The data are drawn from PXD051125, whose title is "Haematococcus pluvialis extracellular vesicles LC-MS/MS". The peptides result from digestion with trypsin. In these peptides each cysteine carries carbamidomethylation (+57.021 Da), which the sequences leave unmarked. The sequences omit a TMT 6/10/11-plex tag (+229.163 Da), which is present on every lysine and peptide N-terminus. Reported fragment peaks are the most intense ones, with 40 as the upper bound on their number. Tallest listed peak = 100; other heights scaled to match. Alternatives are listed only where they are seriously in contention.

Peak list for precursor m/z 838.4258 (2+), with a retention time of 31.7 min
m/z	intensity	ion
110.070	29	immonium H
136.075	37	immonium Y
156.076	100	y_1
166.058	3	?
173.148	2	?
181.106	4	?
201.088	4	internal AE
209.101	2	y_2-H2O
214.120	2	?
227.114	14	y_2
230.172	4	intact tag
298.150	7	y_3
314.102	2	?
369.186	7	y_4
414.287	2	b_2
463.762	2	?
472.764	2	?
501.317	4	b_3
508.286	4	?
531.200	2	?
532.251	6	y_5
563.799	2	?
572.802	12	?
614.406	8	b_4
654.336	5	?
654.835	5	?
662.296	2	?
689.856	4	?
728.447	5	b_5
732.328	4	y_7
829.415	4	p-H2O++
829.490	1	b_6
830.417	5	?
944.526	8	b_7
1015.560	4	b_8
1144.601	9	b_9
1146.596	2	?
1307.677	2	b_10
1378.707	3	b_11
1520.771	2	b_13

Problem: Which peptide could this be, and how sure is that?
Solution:
1. LASINTDAEYAAAH, probability 0.99